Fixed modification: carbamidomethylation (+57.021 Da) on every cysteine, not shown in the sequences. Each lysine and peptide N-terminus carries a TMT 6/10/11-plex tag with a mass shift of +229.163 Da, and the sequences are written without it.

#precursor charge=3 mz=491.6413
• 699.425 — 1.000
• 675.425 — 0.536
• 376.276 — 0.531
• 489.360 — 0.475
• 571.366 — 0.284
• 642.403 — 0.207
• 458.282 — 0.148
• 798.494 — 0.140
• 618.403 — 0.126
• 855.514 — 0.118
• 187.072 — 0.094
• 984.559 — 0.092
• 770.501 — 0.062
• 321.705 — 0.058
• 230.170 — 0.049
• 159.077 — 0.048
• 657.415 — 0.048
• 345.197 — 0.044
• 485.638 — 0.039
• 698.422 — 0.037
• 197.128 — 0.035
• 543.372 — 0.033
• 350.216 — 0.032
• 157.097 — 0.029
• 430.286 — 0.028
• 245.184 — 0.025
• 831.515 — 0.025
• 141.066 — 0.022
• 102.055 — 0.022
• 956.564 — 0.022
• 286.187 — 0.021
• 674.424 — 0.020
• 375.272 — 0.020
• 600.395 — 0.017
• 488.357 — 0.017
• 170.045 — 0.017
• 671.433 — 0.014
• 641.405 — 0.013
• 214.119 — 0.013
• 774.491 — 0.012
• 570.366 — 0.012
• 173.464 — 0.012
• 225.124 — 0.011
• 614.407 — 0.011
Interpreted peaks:
* 376.276 = y1 +K
* 489.360 = y2 +L
* 245.184 = y2(2+)
* 618.403 = y3 +E
* 675.425 = y4 +G
* 774.491 = y5 +V
* 831.515 = y6 +G
* 345.197 = b1 +D
* 458.282 = b2 +L
* 571.366 = b3 +L
* 642.403 = b4 +A
* 699.425 = b5 +G
* 798.494 = b6 +V
* 855.514 = b7 +G
* 984.559 = b8 +E
* 600.395 = y3-H2O
* 657.415 = y4-H2O
* 430.286 = a2
* 543.372 = a3
* 614.407 = a4
* 671.433 = a5
* 770.501 = a6
* 956.564 = a8
* 485.638 = parent-H2O(3+)
* 157.097 = int GV
* 159.077 = int GE-CO
* 187.072 = int GE
* 214.119 = int GVG
* 102.055 = Imm-E
* 230.170 = tag ion
First choice: DLLAGVGELK (99%)
Modifications: only the fixed ones
Mass error: +0.3 ppm
Cleavages seen: 9 of 9
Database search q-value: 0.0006
Protein: Glycine--tRNA ligase (CHLRE_05g233800v5, A0A2K3DRT1)

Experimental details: The sample derives from Chlamydomonas reinhardtii. The sample: material: extracellular vesicles from culture medium. Enzyme: trypsin. MS instrument: Orbitrap Fusion | fragmentation: HCD.